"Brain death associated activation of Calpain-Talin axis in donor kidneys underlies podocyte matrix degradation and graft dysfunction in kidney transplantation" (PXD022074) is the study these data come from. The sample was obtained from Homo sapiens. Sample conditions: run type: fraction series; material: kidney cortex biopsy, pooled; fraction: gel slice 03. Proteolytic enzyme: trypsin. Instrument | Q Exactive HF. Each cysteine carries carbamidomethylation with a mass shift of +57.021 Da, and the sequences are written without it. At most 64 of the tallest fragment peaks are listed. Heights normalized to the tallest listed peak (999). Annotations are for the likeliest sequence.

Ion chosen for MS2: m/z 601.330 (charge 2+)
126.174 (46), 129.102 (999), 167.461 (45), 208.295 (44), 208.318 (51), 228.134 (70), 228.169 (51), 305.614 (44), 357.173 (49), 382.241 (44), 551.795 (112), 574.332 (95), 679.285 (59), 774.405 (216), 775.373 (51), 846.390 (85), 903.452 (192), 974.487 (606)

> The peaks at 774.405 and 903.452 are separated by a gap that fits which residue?
The residue mass of glutamate (E) is 129.043, which matches the gap of 129.047.

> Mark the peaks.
[(129.102, "y_1-H2O"), (228.169, "b_2"), (551.795, "y_10^2"), (574.332, "y_5"), (774.405, "y_7"), (903.452, "y_8"), (974.487, "y_9")]

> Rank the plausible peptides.
  VKAEAEAAREK: firm

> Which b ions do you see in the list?
b2.

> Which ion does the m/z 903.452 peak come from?
The identity of the m/z 903.452 peak is y_8: the last 8 residues (EAEAAREK), charge 1+.

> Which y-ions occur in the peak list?
y5, y7, y8, y9 and y10.